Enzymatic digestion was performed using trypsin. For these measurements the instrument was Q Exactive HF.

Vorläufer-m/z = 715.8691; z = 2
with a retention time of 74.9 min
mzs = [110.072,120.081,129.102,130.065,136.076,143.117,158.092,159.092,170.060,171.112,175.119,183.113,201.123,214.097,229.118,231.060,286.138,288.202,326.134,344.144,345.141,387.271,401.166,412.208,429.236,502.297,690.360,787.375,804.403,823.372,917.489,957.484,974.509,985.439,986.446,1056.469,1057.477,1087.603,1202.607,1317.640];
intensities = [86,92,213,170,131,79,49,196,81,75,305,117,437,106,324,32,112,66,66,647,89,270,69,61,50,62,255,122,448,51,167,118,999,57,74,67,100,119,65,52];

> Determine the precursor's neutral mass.
A neutral mass of 1429.724 Da follows from (m/z − 1.00728) × 2.

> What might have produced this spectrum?
1) LDDIGLNGMDVIR (very strong)

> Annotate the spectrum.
{"143.117": "internal IG-28", "158.092": "y1-17", "171.112": "internal IG", "175.119": "y1", "201.123": "a2", "229.118": "b2", "231.060": "internal DD", "286.138": "internal DIG", "288.202": "y2", "326.134": "b3-18", "344.144": "b3", "387.271": "y3", "401.166": "internal DDIG", "502.297": "y4", "690.360": "y6", "787.375": "y7-17", "804.403": "y7", "917.489": "y8", "957.484": "y9-17", "974.509": "y9", "1087.603": "y10", "1202.607": "y11", "1317.640": "y12"}

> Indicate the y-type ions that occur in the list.
y1, y2, y3, y4, y6, y7, y8, y9, y10, y11 and y12.

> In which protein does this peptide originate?
Probable transaldolase (tal, A0A1I7NS89, Hyphomicrobium facile), residues 133 to 145 (shared; other genes: 1).